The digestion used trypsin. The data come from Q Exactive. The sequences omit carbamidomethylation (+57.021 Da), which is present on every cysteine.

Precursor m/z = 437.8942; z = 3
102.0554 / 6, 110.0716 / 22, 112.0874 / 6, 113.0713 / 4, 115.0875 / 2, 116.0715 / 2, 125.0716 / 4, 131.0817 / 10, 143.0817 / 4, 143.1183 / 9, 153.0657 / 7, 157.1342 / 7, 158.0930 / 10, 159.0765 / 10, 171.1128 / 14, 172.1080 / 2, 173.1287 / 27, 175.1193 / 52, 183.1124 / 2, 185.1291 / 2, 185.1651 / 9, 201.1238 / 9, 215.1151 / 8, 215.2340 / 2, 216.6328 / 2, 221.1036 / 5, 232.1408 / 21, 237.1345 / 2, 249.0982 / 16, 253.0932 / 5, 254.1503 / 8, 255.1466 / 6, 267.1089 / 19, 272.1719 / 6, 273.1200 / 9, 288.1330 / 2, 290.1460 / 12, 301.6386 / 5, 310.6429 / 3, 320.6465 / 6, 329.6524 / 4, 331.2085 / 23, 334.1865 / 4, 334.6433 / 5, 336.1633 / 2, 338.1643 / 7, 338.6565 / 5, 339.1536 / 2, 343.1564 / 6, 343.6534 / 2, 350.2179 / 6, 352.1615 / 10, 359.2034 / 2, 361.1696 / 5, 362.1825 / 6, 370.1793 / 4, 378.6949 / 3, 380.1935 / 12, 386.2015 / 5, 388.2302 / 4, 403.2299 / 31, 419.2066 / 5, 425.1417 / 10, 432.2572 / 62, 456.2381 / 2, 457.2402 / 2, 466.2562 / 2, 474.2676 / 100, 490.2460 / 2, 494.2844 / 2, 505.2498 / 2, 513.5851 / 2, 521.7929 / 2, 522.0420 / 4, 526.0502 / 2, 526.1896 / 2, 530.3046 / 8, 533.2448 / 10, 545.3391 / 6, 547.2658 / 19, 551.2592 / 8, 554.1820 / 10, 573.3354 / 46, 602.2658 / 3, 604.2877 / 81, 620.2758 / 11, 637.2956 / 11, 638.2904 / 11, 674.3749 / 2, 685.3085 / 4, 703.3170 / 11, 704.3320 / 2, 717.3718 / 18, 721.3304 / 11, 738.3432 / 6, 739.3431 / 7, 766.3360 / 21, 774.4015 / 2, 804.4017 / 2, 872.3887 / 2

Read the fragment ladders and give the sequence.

The precursor appears at m/z 437.8942 with charge 3+; its neutral mass is 1310.661 Da.

The y-ion series, read from the C-terminus, with a start of 19.018 (water plus a proton):
y1 175.1193: +156.1015 = R
y2 290.1460: +115.0267 = D
y3 403.2299: +113.0839 = L/I
y4 474.2676: +71.0377 = A
y5 573.3354: +99.0678 = V
End of the y ladder to MH+: 738.33 = an open gap

For the b series, read from the N-terminus and start from a proton (1.007):
b2 267.1089: +266.1016 = a gap (could be E + H, in either order)
b3 380.1935: +113.0846 = L/I
b5 551.2592: +171.0657 = a gap (could be G + N, in either order)
b6 638.2904: +87.0312 = S
b7 739.3431: +101.0527 = T

The steps fix [gap 266.1016]L[gap 171.0657]STVALDR, where a mass stands for residues that they leave open. Each L may be isoleucine.

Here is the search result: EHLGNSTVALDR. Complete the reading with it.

EH weighs 266.102, for the gap of 266.1016.
GN weighs 171.064, for the gap of 171.0657.
Whole peptide: calculated 1310.658 Da, measured 1310.661.

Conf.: almost certain
Annotated peaks: y1 +R at 175.1193, y2 +D at 290.1460, y3 +L at 403.2299, y4 +A at 474.2676, y5 +V at 573.3354, b2 +EH at 267.1089, b3 +L at 380.1935, b5 +GN at 551.2592, b6 +S at 638.2904, b7 +T at 739.3431, y1-NH3 at 158.0930, y2-NH3 at 273.1200, y3-NH3 at 386.2015, y4-NH3 at 457.2402, b2-H2O at 249.0982, b3-H2O at 362.1825, b4-H2O at 419.2066, b5-H2O at 533.2448, b6-H2O at 620.2758, b6-H2O^2+ at 310.6429, b7-H2O at 721.3304, b7-H2O^2+ at 361.1696, a1 at 102.0554, int. LG-CO at 143.1183, int. AL-CO at 157.1342, int. LG at 171.1128, int. TV-CO at 173.1287, int. TV-H2O at 183.1124, int. AL at 185.1291, int. TV at 201.1238, imm(H) at 110.0716, imm(R-NH3) at 112.0874
Another precursor seems to contribute: IVHDGDEITVGR, 3+, precursor 437.56. Ions: y2 at 232.1408, y3 at 331.2085, b3 at 350.2179, y4 at 432.2572, y5 at 545.3391, b6 at 637.2956, b7 at 766.3360